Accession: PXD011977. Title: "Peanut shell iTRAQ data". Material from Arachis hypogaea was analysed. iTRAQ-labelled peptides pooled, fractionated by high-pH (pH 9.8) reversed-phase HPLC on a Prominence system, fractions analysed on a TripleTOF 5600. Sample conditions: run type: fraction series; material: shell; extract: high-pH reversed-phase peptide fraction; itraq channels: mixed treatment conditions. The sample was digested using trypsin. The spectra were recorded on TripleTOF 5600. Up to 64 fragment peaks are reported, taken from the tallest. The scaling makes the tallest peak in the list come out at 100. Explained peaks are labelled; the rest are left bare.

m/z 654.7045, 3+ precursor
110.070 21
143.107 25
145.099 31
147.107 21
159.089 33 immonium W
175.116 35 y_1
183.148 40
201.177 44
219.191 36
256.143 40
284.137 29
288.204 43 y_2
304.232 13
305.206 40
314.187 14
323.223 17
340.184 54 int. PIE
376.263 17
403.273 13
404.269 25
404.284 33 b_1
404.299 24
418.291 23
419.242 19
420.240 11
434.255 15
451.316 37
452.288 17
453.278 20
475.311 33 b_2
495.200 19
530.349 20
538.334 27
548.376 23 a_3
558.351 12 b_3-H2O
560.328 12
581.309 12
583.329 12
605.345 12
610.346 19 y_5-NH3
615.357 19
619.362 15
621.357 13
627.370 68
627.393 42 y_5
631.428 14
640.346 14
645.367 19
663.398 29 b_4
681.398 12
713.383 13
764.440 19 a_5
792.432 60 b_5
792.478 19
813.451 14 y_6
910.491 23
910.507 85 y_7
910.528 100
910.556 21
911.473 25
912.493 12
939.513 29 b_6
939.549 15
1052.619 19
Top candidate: [iTRAQ8plex]-VATSEFIPWPIEIR
Chance of being right: 99%
Other contenders: none
PTMs: an iTRAQ 8-plex tag on the N-terminus
Chemical formula: C86[13C]7H144N21[15N]O24
Share of listed intensity explained: 33%
Neutral mass: 1961.092 Da